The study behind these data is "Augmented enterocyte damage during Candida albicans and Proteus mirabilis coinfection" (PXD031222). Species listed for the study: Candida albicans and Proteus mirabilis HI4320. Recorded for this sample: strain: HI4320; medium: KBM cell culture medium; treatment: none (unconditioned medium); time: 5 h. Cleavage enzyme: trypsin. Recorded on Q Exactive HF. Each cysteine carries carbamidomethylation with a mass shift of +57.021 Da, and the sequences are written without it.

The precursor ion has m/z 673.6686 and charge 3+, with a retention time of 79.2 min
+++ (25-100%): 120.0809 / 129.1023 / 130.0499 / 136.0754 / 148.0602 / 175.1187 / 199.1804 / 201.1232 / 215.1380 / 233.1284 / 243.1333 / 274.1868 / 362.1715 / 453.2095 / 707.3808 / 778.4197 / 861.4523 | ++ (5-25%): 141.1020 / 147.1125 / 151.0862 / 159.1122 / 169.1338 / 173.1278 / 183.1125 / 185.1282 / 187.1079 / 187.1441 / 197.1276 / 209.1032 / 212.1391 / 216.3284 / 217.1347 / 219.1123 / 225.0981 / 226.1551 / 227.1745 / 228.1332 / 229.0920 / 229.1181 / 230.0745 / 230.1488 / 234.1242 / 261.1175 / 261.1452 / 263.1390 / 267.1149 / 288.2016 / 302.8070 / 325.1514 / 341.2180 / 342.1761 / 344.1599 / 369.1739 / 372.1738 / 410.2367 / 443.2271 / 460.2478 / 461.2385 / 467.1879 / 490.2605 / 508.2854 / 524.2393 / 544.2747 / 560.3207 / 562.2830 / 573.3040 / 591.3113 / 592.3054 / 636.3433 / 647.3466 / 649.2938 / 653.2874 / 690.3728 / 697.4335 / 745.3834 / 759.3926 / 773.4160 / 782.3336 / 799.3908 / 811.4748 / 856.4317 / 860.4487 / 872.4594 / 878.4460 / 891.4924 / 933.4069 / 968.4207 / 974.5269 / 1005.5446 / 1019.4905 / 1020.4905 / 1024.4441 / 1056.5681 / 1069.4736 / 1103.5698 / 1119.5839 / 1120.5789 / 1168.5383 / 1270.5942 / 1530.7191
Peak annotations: 148.0602 y(1); 261.1452 y(2); 230.1488 b(2); 490.2605 b(4); 591.3113 b(5); 690.3728 b(6); 878.4460 b(8); 1530.7191 b(14); 130.0499 y(1)-H2O; 243.1333 y(2)-H2O; 1024.4441 y(9)-H2O; 212.1391 b(2)-H2O; 573.3040 b(5)-H2O; 773.4160 b(7)-H2O; 860.4487 b(8)-H2O; 861.4523 b(8)-NH3; 461.2385 internal PYTV; 467.1879 internal EEAH; 562.2830 internal PYTVT; 136.0754 imm Y
ID: KTPYTVTSVEEAHSLDLE
Match probability: 0.90
Formula: C88H139N21O33; Calculated mass: 2017.9844 Da; Intensity explained: 25%; Backbone bonds with an ion: 8 of 17; Protein match: LysR-family transcriptional regulator (hexA, B4EZD2); Precursor neutral mass: 2017.984 Da; Order not shown by the fragments: K1-T2, P3-Y4, T7-S8, V9-S14, L15-D16